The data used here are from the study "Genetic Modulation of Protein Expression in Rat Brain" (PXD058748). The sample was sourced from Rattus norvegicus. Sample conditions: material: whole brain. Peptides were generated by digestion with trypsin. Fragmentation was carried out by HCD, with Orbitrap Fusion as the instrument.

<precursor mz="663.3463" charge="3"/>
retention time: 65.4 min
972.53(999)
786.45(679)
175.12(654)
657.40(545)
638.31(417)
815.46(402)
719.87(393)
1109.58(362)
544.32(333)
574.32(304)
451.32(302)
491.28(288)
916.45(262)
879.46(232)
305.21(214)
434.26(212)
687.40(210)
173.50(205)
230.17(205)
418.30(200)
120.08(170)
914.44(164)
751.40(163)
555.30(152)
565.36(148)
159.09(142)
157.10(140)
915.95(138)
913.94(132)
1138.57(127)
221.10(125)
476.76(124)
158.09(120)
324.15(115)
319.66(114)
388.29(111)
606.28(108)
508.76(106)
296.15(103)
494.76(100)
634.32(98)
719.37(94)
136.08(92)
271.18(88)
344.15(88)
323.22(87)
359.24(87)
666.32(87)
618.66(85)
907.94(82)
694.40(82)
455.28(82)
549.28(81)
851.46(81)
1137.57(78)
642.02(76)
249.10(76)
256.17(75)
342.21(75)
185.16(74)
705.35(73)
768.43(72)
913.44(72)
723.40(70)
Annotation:
158.09	y1-17
159.09	Imm-W
175.12	y1
271.18	y2-17
296.15	int HW-28
305.21	whole tag
324.15	int HW
342.21	y3-17
359.24	y3
434.26	b1
491.28	b2
508.76	b6(2+)
544.32	y5
555.30	y9(2+)
574.32	b3-64
638.31	b3
642.02	parent-64(3+)
657.40	y6
666.32	b8(2+)
687.40	b4-64
723.40	a4
751.40	b4
768.43	y7-18
786.45	y7
815.46	b5-64
851.46	a5
879.46	b5
972.53	y8
1109.58	y9
Assignment: [+304.2071]-EGM[+15.9949]LQHWELGQALR
Conf.: 0.99
Modifications: a TMTpro tag on the N-terminus and oxidation on M3 | Elemental formula: C81[13C]7H139N23[15N]2O25S | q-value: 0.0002 | From protein: Lysosomal acid phosphatase (Acp2, P20611) | Observed mass: 1987.017 Da | Order not shown by the fragments: G10-Q11, A12-L13